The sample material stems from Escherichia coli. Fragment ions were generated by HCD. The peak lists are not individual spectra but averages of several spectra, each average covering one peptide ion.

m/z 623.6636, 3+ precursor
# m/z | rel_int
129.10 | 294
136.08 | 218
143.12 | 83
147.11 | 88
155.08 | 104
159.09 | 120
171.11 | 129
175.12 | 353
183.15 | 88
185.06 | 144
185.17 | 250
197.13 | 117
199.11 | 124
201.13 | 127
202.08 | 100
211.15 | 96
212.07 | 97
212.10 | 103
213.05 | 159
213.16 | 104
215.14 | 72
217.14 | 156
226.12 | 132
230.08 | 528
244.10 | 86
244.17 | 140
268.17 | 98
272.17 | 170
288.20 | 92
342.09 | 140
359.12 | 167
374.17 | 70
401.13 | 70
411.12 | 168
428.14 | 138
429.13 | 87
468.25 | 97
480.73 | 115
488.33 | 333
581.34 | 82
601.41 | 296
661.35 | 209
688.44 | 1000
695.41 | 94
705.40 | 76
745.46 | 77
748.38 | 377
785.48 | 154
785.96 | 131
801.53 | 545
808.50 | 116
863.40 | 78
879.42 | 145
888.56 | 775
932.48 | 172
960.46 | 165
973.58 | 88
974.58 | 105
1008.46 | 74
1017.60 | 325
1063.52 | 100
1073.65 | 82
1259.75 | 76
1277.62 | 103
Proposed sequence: VLKLYPFEMSGGMLQR
Estimated probability: 0.90
Runners-up: nothing close
Molecular formula: C85H137N21O22S2
Theoretical neutral mass: 1867.9688 Da
Intensity explained: 15%
Cleavages seen: 6 of 15
Protein match: Nickel import ATP-binding protein NikD (nikD, P33593)
Location: 133-148
Organism: Escherichia coli
Order taken from the database: V1-L2, K3-F7, G11-Q15
What each peak is: 748.38: y7, 175.12: y1, 185.17: a2, 136.08: Imm-Y, 661.35: y6, 879.42: y8, 213.16: b2, 1008.46: y9